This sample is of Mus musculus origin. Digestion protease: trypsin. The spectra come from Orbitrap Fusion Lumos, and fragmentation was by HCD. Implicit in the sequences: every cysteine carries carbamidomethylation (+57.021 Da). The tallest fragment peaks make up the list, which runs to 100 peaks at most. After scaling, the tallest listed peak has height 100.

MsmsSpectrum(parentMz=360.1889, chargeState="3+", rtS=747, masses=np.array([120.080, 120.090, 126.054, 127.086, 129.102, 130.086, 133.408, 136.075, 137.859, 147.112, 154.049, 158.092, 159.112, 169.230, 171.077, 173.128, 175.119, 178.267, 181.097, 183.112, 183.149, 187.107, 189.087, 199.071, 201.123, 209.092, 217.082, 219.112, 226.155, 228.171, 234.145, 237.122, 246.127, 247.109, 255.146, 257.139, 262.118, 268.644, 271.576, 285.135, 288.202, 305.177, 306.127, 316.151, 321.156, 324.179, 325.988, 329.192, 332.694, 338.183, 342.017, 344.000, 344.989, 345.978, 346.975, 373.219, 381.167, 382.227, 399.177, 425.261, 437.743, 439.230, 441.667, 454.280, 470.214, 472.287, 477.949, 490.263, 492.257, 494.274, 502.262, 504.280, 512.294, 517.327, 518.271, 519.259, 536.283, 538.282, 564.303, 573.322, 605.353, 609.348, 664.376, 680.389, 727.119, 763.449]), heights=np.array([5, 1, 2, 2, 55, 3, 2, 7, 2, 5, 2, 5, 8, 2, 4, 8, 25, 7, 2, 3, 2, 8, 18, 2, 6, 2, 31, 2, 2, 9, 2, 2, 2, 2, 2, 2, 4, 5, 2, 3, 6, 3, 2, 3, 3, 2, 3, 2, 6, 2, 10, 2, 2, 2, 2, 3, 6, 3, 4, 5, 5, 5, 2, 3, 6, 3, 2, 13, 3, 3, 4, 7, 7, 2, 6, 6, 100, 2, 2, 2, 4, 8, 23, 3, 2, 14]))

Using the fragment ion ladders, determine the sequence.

Precursor record: m/z 360.1889 | charge 3+ | neutral mass 1077.545 Da.

y series, C-terminal end first, starting from the mass of water plus a proton (19.018):
y1 175.119: +156.101 = R
y2 288.202: +113.083 = L/I
y3 425.261: +137.059 = H
y4 512.294: +87.033 = S
y5 609.348: +97.054 = P
y6 680.389: +71.041 = A
Subtracting the last y ion from MH+: 398.16 = a stretch that the mass alone does not identify

Here is the b series, read from the N-terminus and starting from a proton (1.007):
b2 285.135: +284.128 = a gap consistent with F + H
b3 399.177: +114.042 = N
b4 470.214: +71.037 = A

Result: <284.128>NAPSHLR, incomplete where a mass is shown. L = Leu or Ile.

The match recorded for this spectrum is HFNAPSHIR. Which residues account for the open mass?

284.128 Da is HF, whose residues add up to 284.127.
The whole peptide comes to 1077.547 Da, against 1077.545 measured.

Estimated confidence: 99%
Fragment ions:
120.08: imm. F
158.09: y(1)-NH3
175.12: y(1)
257.14: a(2)
285.14: b(2)
288.20: y(2)
305.18: y(5)^2
381.17: b(3)-H2O
399.18: b(3)
425.26: y(3)
470.21: b(4)
512.29: y(4)
609.35: y(5)
680.39: y(6)